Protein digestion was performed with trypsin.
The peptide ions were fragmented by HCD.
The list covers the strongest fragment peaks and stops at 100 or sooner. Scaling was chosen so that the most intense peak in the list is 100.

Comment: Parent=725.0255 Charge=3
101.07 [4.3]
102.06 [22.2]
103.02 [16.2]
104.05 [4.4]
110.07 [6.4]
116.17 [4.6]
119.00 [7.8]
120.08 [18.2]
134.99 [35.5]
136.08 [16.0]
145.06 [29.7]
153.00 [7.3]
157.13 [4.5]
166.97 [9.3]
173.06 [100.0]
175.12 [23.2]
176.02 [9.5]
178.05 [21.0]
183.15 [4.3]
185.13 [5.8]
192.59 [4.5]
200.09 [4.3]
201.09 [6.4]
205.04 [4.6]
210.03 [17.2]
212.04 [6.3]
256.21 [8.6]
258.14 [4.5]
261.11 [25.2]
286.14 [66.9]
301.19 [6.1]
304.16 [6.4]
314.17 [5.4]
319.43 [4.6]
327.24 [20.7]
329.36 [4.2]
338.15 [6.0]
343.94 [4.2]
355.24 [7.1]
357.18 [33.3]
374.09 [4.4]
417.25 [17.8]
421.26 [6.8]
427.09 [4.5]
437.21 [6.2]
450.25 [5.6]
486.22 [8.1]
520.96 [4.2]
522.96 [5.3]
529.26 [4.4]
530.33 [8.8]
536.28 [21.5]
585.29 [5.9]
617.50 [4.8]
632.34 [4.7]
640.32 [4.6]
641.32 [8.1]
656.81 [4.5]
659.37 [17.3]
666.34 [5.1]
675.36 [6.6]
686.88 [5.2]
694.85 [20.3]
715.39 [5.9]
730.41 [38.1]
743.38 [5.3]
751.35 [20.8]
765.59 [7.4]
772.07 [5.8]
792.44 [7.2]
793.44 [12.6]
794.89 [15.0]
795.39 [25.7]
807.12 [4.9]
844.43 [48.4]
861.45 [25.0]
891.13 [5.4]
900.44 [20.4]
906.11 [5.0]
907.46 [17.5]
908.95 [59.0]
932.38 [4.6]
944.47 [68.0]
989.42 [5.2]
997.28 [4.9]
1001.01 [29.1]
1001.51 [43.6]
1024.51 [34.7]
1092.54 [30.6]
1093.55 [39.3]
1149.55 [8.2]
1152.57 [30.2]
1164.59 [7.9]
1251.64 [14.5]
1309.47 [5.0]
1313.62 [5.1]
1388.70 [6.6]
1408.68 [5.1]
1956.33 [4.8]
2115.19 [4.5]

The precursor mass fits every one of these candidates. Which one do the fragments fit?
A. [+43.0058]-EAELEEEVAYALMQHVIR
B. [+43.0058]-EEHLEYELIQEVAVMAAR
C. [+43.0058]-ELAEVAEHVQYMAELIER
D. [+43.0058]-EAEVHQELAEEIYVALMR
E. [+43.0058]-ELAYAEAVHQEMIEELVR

Candidate C: [+43.0058]-ELAEVAEHVQYMAELIER.

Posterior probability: 0.99
Peak assignments: 101.07 -> imm. Q | 102.06 -> imm. E | 104.05 -> imm. M | 110.07 -> imm. H | 136.08 -> imm. Y | 145.06 -> a1 | 157.13 -> internal LA-CO | 173.06 -> b1 | 175.12 -> y1 | 185.13 -> internal LA | 201.09 -> internal AE | 258.14 -> a2 | 286.14 -> b2 | 304.16 -> y2 | 314.17 -> internal LAE | 338.15 -> internal AEH | 357.18 -> b3 | 417.25 -> y3 | 437.21 -> internal VAEH | 486.22 -> b4 | 530.33 -> y4 | 585.29 -> b5 | 656.81 -> b11++ | 659.37 -> y5 | 694.85 -> y11++ | 730.41 -> y6 | 794.89 -> y13++ | 795.39 -> y13++ isotope | 844.43 -> y14++ | 861.45 -> y7 | 900.44 -> y15-NH3++ | 908.95 -> y15++ | 944.47 -> y16++ | 1001.01 -> y17++ | 1001.51 -> y17++ isotope | 1024.51 -> y8 | 1149.55 -> b10 | 1152.57 -> y9 | 1251.64 -> y10 | 1388.70 -> y11